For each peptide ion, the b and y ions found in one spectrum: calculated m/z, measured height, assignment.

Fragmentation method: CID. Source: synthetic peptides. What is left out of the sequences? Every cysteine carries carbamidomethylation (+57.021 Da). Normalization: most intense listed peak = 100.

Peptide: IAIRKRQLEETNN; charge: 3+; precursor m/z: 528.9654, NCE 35
185.128:1 [b2+]
247.104:1 [y2+]
298.213:1 [b3+]
348.151:1 [y3+]
433.788:1 [b7++]
454.314:1 [b4+]
477.194:1 [y4+]
490.330:3 [b8++]
502.244:4 [y8++]
554.851:7 [b9++]
566.291:1 [y9++]
582.409:1 [b5+]
606.237:1 [y5+]
619.372:6 [b10++]
644.342:1 [y10++]
669.896:7 [b11++]
700.884:1 [y11++]
719.321:4 [y6+]
726.918:100 [b12++]
736.402:2 [y12++]
738.510:1 [b6+]
847.379:1 [y7+]
1003.480:1 [y8+]

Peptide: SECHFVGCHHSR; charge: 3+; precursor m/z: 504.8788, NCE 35
175.119:4 [y1+]
200.109:2 [y3++]
217.082:9 [b2+]
257.589:2 [b4++]
262.151:11 [y2+]
268.638:12 [y4++]
331.124:1 [b5++]
348.653:5 [y5++]
377.113:37 [b3+]
377.164:37 [y6++]
380.658:1 [b6++]
399.210:37 [y3+]
489.184:5 [b8++]
500.233:4 [y8++]
514.171:5 [b4+]
536.269:17 [y4+]
557.713:9 [b9++]
568.762:74 [y9++]
626.243:7 [b10++]
648.777:100 [y10++]
661.240:8 [b5+]
669.759:2 [b11++]
696.299:2 [y5+]
713.299:3 [y11++]
753.321:14 [y6+]
760.308:10 [b6+]
817.330:2 [b7+]
852.389:7 [y7+]
977.360:4 [b8+]
999.458:3 [y8+]
1114.419:3 [b9+]

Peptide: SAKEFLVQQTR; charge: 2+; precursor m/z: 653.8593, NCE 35
276.167:7 [y2+]
282.145:1 [b5++]
287.171:8 [b3+]
316.180:1 [y5++]
388.221:1 [b7++]
404.225:17 [y3+]
416.214:37 [b4+]
446.256:1 [y7++]
452.250:1 [b8++]
516.280:2 [b9++]
532.284:67 [y4+]
563.282:21 [b5+]
566.803:7 [b10++]
574.825:92 [y9++]
610.343:11 [y10++]
631.352:80 [y5+]
676.366:25 [b6+]
744.436:56 [y6+]
775.435:35 [b7+]
891.505:100 [y7+]
903.493:11 [b8+]
1020.547:73 [y8+]
1031.552:6 [b9+]
1132.600:7 [b10+]
1148.642:2 [y9+]

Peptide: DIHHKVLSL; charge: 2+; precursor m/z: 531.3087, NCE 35
219.134:15 [y2+]
229.118:1 [b2+]
252.122:1 [b4++]
280.194:1 [y5++]
316.169:1 [b5++]
332.218:5 [y3+]
366.177:24 [b3+]
417.253:100 [y7++]
422.245:30 [b7++]
431.286:3 [y4+]
465.761:52 [b8++]
473.795:43 [y8++]
503.236:13 [b4+]
559.381:17 [y5+]
631.331:5 [b5+]
696.440:45 [y6+]
730.399:7 [b6+]
833.499:6 [y7+]
843.484:20 [b7+]
930.516:1 [b8+]

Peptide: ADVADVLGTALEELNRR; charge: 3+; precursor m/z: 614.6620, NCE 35
175.119:1 [y1+]
187.071:2 [b2+]
223.135:1 [y3++]
279.677:1 [y4++]
286.140:8 [b3+]
331.220:1 [y2+]
344.198:1 [y5++]
357.177:4 [b4+]
408.720:1 [y6++]
445.263:1 [y3+]
465.262:1 [y7++]
472.204:3 [b5+]
500.780:2 [y8++]
551.304:4 [y9++]
558.347:1 [y4+]
571.272:7 [b6+]
579.815:25 [y10++]
636.357:17 [y11++]
684.356:8 [b7+]
685.891:13 [y12++]
741.378:1 [b8+]
743.405:69 [y13++]
778.923:100 [y14++]
828.457:56 [y15++]
842.425:1 [b9+]
885.971:5 [y16++]
913.463:1 [b10+]
929.516:1 [y7+]
1026.547:1 [b11+]
1155.589:1 [b12+]
1158.623:1 [y10+]

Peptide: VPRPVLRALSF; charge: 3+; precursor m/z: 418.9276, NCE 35
166.086:16 [y1+]
177.118:1 [b3++]
197.128:1 [b2+]
225.645:1 [b4++]
253.118:16 [y2+]
275.179:1 [b5++]
297.174:1 [y5++]
331.721:1 [b6++]
353.716:1 [y6++]
366.202:1 [y3+]
409.772:5 [b7++]
437.239:1 [y4+]
445.290:2 [b8++]
450.282:1 [b4+]
501.832:70 [b9++]
529.827:2 [y9++]
545.348:100 [b10++]
549.351:2 [b5+]
578.353:32 [y10++]
593.341:2 [y5+]
662.435:1 [b6+]
706.425:1 [y6+]
902.546:1 [y8+]

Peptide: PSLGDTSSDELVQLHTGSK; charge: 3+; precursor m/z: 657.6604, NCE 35
185.092:1 [b2+]
234.145:2 [y2+]
265.140:1 [y5++]
291.166:4 [y3+]
298.176:4 [b3+]
321.682:2 [y6++]
355.198:2 [b4+]
385.711:2 [y7++]
392.214:14 [y4+]
435.246:7 [y8++]
470.225:18 [b5+]
491.788:8 [y9++]
529.273:23 [y5+]
556.309:6 [y10++]
571.272:6 [b6+]
642.357:23 [y6+]
657.338:1 [y12++]
700.854:9 [y13++]
745.336:2 [b8+]
751.378:39 [y14++]
770.416:35 [y7+]
790.384:12 [b15++]
808.892:16 [y15++]
837.402:75 [y16++]
840.907:6 [b16++]
860.363:10 [b9+]
869.418:21 [b17++]
869.484:21 [y8+]
893.945:100 [y17++]
912.934:4 [b18++]
937.461:55 [y18++]
982.568:4 [y9+]
989.406:20 [b10+]
1102.490:20 [b11+]
1111.611:3 [y10+]
1201.558:4 [b12+]
1226.638:1 [y11+]
1313.670:1 [y12+]
1329.617:2 [b13+]
1400.702:1 [y13+]
1442.701:2 [b14+]

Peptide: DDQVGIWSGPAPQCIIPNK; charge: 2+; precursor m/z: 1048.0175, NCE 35
358.208:56 [y3+]
359.120:14 [b3+]
458.188:6 [b4+]
471.293:13 [y4+]
515.210:3 [b5+]
569.308:1 [y10++]
584.377:3 [y5+]
628.294:22 [b6+]
641.335:2 [y12++]
734.374:2 [y13++]
744.407:9 [y6+]
814.373:23 [b7+]
819.427:3 [y15++]
868.961:12 [y16++]
872.466:1 [y7+]
901.405:24 [b8+]
932.991:7 [y17++]
958.427:12 [b9+]
969.519:48 [y8+]
990.504:3 [y18++]
1040.556:1 [y9+]
1055.479:1 [b10+]
1126.516:20 [b11+]
1137.609:36 [y10+]
1194.630:59 [y11+]
1223.569:1 [b12+]
1281.662:58 [y12+]
1351.628:7 [b13+]
1467.741:72 [y13+]
1511.658:2 [b14+]
1580.825:3 [y14+]
1624.742:14 [b15+]
1637.847:12 [y15+]
1737.827:100 [b16+]
1834.879:1 [b17+]
1948.922:2 [b18+]

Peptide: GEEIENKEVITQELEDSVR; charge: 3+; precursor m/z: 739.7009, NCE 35
274.187:11 [y2+]
303.148:1 [y5++]
316.114:4 [b3+]
361.219:15 [y3+]
400.693:3 [b7++]
424.211:2 [y7++]
429.198:5 [b4+]
465.214:1 [b8++]
476.246:50 [y4+]
488.241:12 [y8++]
514.748:11 [b9++]
538.765:33 [y9++]
558.241:6 [b5+]
571.290:29 [b10++]
595.307:18 [y10++]
605.289:84 [y5+]
621.814:39 [b11++]
672.284:13 [b6+]
685.844:43 [b12++]
709.362:12 [y12++]
718.373:100 [y6+]
750.365:42 [b13++]
773.410:6 [y13++]
800.378:5 [b7+]
806.907:70 [b14++]
830.431:12 [y14++]
847.416:66 [y7+]
871.428:59 [b15++]
894.952:10 [y15++]
928.942:23 [b16++]
929.421:32 [b8+]
951.494:14 [y16++]
972.458:30 [b17++]
975.474:28 [y8+]
1016.016:14 [y17++]
1021.992:48 [b18++]
1028.490:30 [b9+]
1076.522:22 [y9+]
1080.537:1 [y18++]
1141.573:43 [b10+]
1189.606:5 [y10+]
1242.621:8 [b11+]
1288.674:1 [y11+]
1370.680:3 [b12+]
1499.722:1 [b13+]

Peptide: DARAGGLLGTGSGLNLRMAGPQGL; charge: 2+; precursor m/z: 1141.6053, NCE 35
343.172:1 [b3+]
414.210:1 [b4+]
414.235:1 [y4+]
471.231:1 [b5+]
471.256:1 [y5+]
528.253:1 [b6+]
542.293:1 [y6+]
557.286:1 [b13++]
641.337:1 [b7+]
657.353:1 [y13++]
673.334:1 [y7+]
727.392:1 [b16++]
736.388:1 [y15++]
754.421:1 [b8+]
805.442:2 [b17++]
811.442:1 [b9+]
821.441:1 [y17++]
829.435:2 [y8+]
870.962:1 [b18++]
877.983:1 [y18++]
906.481:1 [b19++]
906.493:1 [y19++]
912.490:1 [b10+]
934.992:1 [b20++]
935.004:1 [y20++]
942.519:1 [y9+]
969.511:1 [b11+]
970.523:1 [y21++]
983.518:1 [b21++]
1047.547:1 [b22++]
1048.573:2 [y22++]
1056.543:2 [b12+]
1056.562:2 [y10+]
1076.058:5 [b23++]
1084.092:100 [y23++]
1113.565:1 [b13+]
1169.646:1 [y11+]
1226.649:2 [b14+]
1226.667:2 [y12+]
1313.699:1 [y13+]
1340.692:1 [b15+]
1370.721:3 [y14+]
1453.776:1 [b16+]
1471.769:1 [y15+]
1528.790:4 [y16+]
1609.877:1 [b17+]
1641.874:2 [y17+]
1740.917:1 [b18+]
1754.958:1 [y18+]
1811.954:1 [b19+]
1811.980:1 [y19+]
1868.976:1 [b20+]
1869.001:1 [y20+]
1940.038:1 [y21+]

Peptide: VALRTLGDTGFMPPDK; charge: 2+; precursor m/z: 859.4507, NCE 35
262.140:1 [y2+]
284.197:1 [b3+]
359.193:8 [y3+]
413.743:1 [b8++]
440.298:3 [b4+]
456.245:54 [y4+]
464.267:1 [b9++]
504.229:1 [y9++]
532.740:1 [y10++]
541.346:2 [b5+]
566.311:1 [b11++]
587.286:6 [y5+]
589.282:1 [y11++]
631.832:1 [b12++]
639.805:1 [y12++]
654.430:3 [b6+]
680.358:2 [b13++]
711.451:3 [b7+]
717.856:2 [y13++]
728.884:5 [b14++]
734.354:1 [y6+]
774.398:6 [y14++]
786.398:5 [b15++]
791.376:4 [y7+]
809.917:2 [y15++]
826.478:58 [b8+]
892.423:41 [y8+]
927.526:3 [b9+]
984.547:3 [b10+]
1007.450:4 [y9+]
1064.472:5 [y10+]
1131.616:13 [b11+]
1177.556:1 [y11+]
1262.656:100 [b12+]
1278.604:3 [y12+]
1359.709:2 [b13+]
1434.705:1 [y13+]
1456.762:1 [b14+]
1547.789:1 [y14+]
1571.789:7 [b15+]